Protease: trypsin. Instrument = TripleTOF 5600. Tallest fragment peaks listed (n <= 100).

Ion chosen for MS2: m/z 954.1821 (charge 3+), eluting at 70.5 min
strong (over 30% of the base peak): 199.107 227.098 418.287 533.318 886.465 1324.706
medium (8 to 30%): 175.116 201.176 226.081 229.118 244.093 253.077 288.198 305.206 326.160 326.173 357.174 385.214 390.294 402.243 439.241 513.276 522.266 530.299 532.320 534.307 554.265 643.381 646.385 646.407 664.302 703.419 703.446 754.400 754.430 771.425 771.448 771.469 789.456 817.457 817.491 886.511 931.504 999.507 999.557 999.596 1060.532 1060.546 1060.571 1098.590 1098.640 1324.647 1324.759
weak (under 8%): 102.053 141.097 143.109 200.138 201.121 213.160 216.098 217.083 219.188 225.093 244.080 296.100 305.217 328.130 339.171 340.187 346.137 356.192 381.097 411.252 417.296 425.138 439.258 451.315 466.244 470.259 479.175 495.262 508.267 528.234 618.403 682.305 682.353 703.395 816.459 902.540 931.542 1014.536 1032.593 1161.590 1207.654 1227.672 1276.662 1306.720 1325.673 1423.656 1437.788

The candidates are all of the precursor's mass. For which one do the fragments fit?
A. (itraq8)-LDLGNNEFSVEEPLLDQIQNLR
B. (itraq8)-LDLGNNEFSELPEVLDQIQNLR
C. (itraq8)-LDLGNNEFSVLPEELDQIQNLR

Choice B ((itraq8)-LDLGNNEFSELPEVLDQIQNLR). Per candidate, the matched b and y ions number 14 for A, 17 for B and 14 for C.

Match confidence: firm, 99%
Peak assignments: 175.12 is y1+ | 288.20 is y2+ | 402.24 is y3+ | 530.30 is y4+ | 643.38 is y5+ | 771.45 is y6+ | 886.47 is y7+ | 999.56 is y8+ | 1227.67 is y10+ | 1324.71 is y11+ | 1437.79 is y12+ | 418.29 is b1+ | 533.32 is b2+ | 646.41 is b3+ | 703.42 is b4+ | 817.46 is b5+ | 931.50 is b6+ | 1060.55 is b7+ | 385.21 is y3-NH3+ | 513.28 is y4-NH3+ | 754.40 is y6-NH3+ | 1306.72 is y11-H2O+ | 390.29 is a1+ | 618.40 is a3+ | 356.19 is internal-IQN | 357.17 is internal-LDQ | 470.26 is internal-LDQI | 102.05 is Imm-E